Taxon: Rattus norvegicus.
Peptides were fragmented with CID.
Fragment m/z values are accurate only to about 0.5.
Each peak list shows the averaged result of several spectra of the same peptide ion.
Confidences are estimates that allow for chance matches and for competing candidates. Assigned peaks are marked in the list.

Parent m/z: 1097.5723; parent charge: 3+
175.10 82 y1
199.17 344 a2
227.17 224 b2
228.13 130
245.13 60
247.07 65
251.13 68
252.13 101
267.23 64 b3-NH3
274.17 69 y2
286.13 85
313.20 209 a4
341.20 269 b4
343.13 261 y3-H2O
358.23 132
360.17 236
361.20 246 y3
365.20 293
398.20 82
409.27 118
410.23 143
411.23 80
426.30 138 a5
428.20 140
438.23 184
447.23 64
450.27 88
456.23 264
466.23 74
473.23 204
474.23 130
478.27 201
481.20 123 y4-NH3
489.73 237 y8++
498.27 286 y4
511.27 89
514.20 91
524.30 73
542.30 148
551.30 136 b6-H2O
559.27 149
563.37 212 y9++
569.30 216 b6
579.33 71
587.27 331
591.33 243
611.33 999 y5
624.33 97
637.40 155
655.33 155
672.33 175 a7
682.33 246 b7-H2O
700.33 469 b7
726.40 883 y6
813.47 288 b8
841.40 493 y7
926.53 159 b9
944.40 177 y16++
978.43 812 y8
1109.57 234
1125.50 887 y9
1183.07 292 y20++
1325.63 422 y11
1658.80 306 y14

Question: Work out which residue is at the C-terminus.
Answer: Arginine, R.

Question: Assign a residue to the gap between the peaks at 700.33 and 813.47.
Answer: The spacing of 113.14 matches leucine or isoleucine (L/I), whose residue mass is 113.08.

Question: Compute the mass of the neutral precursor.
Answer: Evaluating 3 × (m/z − 1.00728) gives 3289.695 Da.

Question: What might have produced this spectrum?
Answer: LLGGLDMLILNHITQTTMSLFHDDIHSVR [99%]

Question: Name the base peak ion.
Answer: The ion at m/z 611.33 is y5, corresponding to the last 5 residues (IHSVR), charge 1+.

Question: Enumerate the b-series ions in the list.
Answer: b2, b4, b6, b7, b8 and b9.

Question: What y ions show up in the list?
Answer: y1, y2, y3, y4, y5, y6, y7, y8, y9, y11, y14, y16 and y20.